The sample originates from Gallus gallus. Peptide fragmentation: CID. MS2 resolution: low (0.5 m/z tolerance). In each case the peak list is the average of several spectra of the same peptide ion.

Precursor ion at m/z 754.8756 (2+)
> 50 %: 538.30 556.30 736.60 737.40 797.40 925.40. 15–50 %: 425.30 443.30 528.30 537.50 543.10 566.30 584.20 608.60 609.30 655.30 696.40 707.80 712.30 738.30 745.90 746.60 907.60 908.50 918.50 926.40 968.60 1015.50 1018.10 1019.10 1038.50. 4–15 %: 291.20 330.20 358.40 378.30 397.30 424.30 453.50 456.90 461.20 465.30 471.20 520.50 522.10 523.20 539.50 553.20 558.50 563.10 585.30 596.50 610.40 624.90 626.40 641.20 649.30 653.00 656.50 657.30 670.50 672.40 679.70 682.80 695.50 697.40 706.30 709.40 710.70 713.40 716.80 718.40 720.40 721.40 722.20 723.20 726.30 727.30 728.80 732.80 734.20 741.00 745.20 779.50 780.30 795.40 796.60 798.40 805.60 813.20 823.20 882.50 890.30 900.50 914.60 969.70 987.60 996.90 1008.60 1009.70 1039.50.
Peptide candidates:
1) LDELLQTSSGSSGSK - 99%
Modifications: none
Elemental formula: C61H105N17O27
Calculated monoisotopic mass: 1507.7366 Da
Bonds covered: 9 of 14
Order not shown by the fragments: L1-L4, G13-K15
Peak annotations: 291.20 y3; 330.20 a3; 378.30 y4; 465.30 y5; 471.20 b4; 522.10 y6; 523.20 y6+i; 556.30 a5; 566.30 b5-H2O; 584.20 b5; 585.30 b5+i; 609.30 y7; 610.40 y7+i; 696.40 y8; 697.40 y8+i; 712.30 b6; 713.40 b6+i; 745.90 p-H2O²⁺; 780.30 y9-NH3; 795.40 b7-H2O; 797.40 y9; 798.40 y9+i; 882.50 b8-H2O; 900.50 b8; 925.40 y10; 926.40 y10+i; 1038.50 y11; 1039.50 y11+i